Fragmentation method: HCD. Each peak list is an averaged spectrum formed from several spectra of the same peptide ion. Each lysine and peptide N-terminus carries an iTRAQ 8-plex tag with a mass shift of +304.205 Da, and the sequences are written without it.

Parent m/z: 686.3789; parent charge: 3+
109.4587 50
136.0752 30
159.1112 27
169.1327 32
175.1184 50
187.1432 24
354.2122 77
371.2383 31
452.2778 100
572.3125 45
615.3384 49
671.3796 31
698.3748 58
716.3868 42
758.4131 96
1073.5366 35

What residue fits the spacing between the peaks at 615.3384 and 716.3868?
A gap of 101.0484 fits threonine (T), residue mass 101.0477.

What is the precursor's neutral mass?
Take the m/z, subtract 1.00728, multiply what remains by 3, and you get 2056.115 Da.

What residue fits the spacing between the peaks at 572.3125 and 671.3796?
The separation is 99.0671, consistent with valine (V) at residue mass 99.0684.

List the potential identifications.
FYTLEDLLSVSNPVR (confidence 99%)

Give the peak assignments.
136.0752 [immonium Y]; 175.1184 [y1]; 354.2122 [y3-NH3]; 371.2383 [y3]; 452.2778 [b1]; 572.3125 [y5]; 615.3384 [b2]; 671.3796 [y6]; 698.3748 [b3-H2O]; 716.3868 [b3]; 758.4131 [y7]; 1073.5366 [b6]

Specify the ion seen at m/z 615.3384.
m/z 615.3384 is labelled b2, which refers to the first 2 residues (FY), charge 1+.

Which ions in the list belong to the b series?
b1, b2, b3 and b6.